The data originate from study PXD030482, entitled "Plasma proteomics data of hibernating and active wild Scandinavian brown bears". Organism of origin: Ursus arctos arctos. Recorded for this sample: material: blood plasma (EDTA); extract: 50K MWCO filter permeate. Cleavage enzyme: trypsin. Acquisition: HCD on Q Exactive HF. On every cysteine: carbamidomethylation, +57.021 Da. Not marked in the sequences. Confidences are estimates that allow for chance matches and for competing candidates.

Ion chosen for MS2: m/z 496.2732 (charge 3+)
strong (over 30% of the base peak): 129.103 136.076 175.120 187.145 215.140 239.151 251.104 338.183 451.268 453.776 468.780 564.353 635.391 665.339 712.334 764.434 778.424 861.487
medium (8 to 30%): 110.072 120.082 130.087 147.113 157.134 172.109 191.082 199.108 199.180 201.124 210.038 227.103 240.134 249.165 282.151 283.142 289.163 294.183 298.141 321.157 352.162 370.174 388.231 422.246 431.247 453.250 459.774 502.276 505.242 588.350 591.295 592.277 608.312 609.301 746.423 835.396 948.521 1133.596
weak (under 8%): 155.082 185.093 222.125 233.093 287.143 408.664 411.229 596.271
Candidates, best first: unassigned
Neutral mass: 1485.798 Da